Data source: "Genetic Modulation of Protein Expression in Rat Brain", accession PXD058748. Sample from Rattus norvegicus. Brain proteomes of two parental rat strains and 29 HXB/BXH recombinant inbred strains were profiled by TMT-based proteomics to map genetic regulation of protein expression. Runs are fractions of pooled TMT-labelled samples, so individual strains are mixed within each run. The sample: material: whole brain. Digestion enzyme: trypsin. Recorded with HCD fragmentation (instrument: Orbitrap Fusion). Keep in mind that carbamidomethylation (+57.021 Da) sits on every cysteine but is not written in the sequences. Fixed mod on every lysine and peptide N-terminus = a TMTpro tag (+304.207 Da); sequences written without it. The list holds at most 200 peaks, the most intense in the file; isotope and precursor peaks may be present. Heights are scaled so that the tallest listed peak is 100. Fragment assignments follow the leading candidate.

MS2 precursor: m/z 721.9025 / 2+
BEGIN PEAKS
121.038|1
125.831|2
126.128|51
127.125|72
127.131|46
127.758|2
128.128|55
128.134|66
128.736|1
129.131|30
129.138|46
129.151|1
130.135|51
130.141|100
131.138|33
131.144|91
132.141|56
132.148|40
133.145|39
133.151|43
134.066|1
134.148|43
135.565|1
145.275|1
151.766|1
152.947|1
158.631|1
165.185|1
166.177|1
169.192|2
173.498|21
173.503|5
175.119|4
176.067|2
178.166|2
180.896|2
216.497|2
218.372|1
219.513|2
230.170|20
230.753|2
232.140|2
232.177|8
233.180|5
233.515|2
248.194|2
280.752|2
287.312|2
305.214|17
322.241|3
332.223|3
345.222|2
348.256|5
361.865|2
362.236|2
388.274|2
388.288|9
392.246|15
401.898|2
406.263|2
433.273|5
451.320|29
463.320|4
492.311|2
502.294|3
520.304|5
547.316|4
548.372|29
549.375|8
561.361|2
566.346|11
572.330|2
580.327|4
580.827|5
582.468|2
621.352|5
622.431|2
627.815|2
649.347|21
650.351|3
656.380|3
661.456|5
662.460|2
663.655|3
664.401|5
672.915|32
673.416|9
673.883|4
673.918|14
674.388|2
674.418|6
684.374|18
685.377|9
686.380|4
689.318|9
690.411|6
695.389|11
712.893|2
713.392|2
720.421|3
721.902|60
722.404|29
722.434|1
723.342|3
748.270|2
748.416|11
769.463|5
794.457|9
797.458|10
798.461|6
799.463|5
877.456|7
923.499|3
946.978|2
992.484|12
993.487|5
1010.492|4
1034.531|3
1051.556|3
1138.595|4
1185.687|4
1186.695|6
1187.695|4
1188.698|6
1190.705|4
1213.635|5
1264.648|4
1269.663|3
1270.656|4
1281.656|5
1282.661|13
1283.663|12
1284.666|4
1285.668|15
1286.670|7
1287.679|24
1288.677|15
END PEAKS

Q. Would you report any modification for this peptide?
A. Negative.

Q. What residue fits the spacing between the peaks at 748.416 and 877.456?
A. Taking the difference yields 129.040, in agreement with glutamate (E), residue mass 129.043.

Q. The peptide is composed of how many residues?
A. Residues: 7.

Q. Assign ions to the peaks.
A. 451.320 (y1); 566.346 (y2); 695.389 (y3); 794.457 (y4); 923.499 (y5); 1051.556 (y6); 392.246 (b1); 520.304 (b2); 649.347 (b3); 748.416 (b4); 877.456 (b5); 992.484 (b6); 1034.531 (y6-NH3); 502.294 (b2-H2O); 492.311 (a2); 621.352 (a3); 720.421 (a4); 712.893 (parent-H2O 2+); 713.392 (parent-NH3 2+); 721.902 (parent 2+); 305.214 (tag ion); 126.128 (reporter); 127.125 (reporter); 127.131 (reporter); 128.128 (reporter); 128.134 (reporter); 129.131 (reporter); 129.138 (reporter); 130.135 (reporter); 130.141 (reporter); 131.138 (reporter); 131.144 (reporter); 132.141 (reporter); 132.148 (reporter); 133.145 (reporter); 133.151 (reporter); 134.148 (reporter); 650.351 (b3 isotope); 722.404 (parent 2+ isotope); 993.487 (b6 isotope)

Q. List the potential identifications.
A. SQEVEDK
Confidence in the match: 99%

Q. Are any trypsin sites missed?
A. None present.